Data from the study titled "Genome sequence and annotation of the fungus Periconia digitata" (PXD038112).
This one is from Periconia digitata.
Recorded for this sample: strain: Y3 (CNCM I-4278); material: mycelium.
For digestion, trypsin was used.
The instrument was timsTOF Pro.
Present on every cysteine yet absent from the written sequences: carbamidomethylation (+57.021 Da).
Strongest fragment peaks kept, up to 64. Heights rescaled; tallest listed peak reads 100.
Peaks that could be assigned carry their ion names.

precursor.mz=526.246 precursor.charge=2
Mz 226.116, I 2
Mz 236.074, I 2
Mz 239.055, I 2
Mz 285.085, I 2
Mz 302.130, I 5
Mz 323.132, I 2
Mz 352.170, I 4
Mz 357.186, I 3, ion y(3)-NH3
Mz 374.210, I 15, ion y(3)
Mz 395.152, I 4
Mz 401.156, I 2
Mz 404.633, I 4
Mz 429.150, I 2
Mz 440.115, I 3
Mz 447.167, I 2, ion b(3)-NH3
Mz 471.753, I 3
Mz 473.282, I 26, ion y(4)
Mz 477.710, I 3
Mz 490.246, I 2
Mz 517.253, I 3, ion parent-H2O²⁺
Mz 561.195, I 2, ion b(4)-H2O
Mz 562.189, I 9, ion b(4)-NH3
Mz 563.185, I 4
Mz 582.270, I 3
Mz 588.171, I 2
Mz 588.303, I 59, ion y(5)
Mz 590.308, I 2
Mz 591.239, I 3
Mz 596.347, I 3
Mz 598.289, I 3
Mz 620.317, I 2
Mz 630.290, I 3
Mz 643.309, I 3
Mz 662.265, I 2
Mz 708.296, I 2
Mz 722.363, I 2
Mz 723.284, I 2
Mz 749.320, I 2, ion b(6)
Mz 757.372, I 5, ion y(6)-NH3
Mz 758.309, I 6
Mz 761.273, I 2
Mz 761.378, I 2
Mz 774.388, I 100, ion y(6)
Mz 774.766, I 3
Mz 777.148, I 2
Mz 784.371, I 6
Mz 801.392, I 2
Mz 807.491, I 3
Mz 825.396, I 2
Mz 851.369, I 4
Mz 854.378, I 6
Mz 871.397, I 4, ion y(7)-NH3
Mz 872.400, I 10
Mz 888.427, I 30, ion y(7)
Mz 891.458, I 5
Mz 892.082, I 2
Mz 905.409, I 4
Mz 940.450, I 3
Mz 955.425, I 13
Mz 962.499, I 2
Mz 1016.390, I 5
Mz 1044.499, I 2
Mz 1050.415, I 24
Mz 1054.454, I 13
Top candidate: YNWDVAQR
Reliability: 0.99
Not ruled out: nothing close
Mods: none
Chemical formula: C47H66N14O14
Monoisotopic mass: 1050.4883 Da
Intensity explained: 57%
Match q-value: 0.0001
Taxon: Periconia digitata
Precursor neutral mass: 1050.477 Da